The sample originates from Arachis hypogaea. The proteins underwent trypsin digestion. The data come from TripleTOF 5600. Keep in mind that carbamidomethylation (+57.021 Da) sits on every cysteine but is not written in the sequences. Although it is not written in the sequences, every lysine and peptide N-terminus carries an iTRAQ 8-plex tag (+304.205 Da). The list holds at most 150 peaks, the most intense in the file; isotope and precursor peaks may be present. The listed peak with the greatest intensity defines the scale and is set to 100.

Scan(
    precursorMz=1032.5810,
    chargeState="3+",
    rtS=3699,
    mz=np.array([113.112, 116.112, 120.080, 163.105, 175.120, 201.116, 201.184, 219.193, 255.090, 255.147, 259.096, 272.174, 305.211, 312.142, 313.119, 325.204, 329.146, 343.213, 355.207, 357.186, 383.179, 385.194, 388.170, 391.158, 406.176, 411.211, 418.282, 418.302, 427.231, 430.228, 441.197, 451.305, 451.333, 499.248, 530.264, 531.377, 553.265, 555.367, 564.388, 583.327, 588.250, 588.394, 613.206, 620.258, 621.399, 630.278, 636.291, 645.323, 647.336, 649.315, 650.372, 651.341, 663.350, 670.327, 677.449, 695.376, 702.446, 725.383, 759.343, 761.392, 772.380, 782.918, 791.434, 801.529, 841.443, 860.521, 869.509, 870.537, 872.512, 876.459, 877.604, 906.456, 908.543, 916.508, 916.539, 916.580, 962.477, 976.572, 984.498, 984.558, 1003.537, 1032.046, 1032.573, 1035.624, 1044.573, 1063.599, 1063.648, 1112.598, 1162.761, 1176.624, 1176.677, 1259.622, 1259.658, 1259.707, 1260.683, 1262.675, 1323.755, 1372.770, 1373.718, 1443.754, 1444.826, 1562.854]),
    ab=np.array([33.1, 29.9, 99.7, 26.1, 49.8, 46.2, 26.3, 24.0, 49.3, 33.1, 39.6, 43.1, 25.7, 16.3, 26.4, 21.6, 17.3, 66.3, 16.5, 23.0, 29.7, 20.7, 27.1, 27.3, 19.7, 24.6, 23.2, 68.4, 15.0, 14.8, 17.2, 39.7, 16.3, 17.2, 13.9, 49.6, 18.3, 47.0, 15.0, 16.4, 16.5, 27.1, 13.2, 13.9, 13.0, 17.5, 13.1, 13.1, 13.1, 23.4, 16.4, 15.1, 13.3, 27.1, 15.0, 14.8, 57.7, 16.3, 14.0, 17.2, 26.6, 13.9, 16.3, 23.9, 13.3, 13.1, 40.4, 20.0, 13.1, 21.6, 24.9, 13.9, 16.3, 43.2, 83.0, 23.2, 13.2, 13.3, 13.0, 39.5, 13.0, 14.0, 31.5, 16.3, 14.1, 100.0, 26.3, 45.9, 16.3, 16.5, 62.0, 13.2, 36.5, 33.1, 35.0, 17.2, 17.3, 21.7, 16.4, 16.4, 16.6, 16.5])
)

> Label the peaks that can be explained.
113.112 is reporter; 116.112 is reporter; 175.120 is y1; 255.147 is y2-NH3; 272.174 is y2; 305.211 is intact tag; 329.146 is int NVD; 343.213 is y3; 418.302 is b1; 531.377 is b2; 555.367 is y5; 588.394 is b3; 702.446 is b4; 801.529 is b5; 869.509 is y8; 916.539 is b6; 984.558 is y9; 1032.573 is precursor+++; 1063.599 is b7; 1112.598 is y10; 1176.677 is b8; 1259.658 is y11; 1323.755 is b9; 1372.770 is y12

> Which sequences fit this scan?
IIGNVDFIFGNSAAIFQDSQVLVAPR, high

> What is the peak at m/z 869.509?
The ion observed at m/z 869.509 is y8. It represents the last 8 residues (SQVLVAPR), charge 1+.

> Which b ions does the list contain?
b1, b2, b3, b4, b5, b6, b7, b8 and b9.

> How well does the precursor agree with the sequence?
The calculated value is m/z 1032.5659, and the resulting error is +14.6 ppm.